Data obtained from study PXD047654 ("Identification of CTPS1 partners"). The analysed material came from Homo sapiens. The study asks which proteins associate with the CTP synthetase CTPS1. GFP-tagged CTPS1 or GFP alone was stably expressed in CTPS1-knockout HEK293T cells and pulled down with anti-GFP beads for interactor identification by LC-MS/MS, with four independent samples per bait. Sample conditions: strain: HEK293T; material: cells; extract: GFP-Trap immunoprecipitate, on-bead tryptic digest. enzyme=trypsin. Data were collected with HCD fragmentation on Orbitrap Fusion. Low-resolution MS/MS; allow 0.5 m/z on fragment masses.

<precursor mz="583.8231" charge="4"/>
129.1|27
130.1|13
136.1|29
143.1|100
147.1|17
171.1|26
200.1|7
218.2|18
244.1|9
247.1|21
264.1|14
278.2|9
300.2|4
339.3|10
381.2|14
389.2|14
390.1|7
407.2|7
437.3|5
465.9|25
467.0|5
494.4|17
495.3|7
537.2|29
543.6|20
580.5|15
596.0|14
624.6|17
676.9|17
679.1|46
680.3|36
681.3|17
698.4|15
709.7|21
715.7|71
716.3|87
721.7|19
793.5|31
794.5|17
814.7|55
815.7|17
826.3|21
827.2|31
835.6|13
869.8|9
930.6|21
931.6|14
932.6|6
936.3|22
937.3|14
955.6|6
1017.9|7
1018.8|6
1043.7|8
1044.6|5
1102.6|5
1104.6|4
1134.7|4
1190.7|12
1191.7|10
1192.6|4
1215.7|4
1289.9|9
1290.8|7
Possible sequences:
1. AVQYNEPLKVFLHLADIYAK: 0.99
Modifications: none; Precursor error: +0.3 ppm; Explained intensity: 60%; Cleavages seen: 14 of 19; Protein match: Protein RRP5 homolog (PDCD11, Q14690); Position in protein: 1684-1703; Measured neutral mass: 2331.263 Da; Order taken from the database: A1-V2, N5-E6, P7-L8, K9-V10, A15-D16
Annotation:
143.1,a2+
814.7,y14++
679.1,y17+++
680.3,y6+
793.5,y7+
827.2,b14++
136.1,imm. Y
129.1,y1-H2O+
171.1,b2+
465.9,y8++
936.3,y16++
709.7,y12++
930.6,y8+
543.6,y14+++
721.7,y18+++
218.2,y2+
681.3,y6+ isotope
494.4,y4+
624.6,y16+++
794.5,y7+ isotope
147.1,y1+
596.0,y10++
381.2,y3+
931.6,y8+ isotope
1190.7,y10+
1191.7,y10+ isotope
1289.9,y11+ or b11+
1043.7,y9+
200.1,y2-H2O+
495.3,y4+ isotope
1017.9,y17++
1044.6,y9+ isotope